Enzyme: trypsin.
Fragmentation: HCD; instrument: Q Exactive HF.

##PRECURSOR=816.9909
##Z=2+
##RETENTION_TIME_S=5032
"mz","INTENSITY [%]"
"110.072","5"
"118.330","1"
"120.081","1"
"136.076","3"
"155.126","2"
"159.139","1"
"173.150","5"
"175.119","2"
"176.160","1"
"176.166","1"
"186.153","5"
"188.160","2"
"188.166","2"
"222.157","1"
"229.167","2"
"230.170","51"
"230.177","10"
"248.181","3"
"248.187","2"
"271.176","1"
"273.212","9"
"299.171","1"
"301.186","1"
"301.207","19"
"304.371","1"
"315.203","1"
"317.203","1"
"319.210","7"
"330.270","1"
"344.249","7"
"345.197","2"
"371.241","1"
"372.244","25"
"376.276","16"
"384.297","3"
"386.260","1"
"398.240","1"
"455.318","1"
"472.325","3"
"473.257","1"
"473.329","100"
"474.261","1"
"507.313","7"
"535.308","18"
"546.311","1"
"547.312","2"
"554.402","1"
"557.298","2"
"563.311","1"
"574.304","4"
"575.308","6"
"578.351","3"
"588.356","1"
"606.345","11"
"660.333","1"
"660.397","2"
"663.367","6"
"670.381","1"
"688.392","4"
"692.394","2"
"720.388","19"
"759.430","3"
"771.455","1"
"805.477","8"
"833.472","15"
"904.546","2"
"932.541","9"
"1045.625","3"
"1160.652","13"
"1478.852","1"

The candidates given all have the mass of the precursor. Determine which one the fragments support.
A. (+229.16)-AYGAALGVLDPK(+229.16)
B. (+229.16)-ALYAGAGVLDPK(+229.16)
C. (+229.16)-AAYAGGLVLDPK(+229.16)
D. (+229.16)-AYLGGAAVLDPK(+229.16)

C
Matched b and y ions by option: 9 for A, 8 for B, 13 for C and 8 for D.

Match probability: 99%
Fragment matches:
473.329	y2+
230.170	tag ion
372.244	b2+
720.388	b6+
301.207	b1+
535.308	b3+
376.276	y1+
833.472	b7+
1160.652	b10+
606.345	b4+
932.541	b8+
273.212	a1+
805.477	a7+
507.313	a3+
344.249	a2+
663.367	b5+
136.076	imm Y
1045.625	b9+
578.351	a4+
904.546	a8+
692.394	a6+
588.356	y3+
299.171	int. AGGL
455.318	y2-H2O+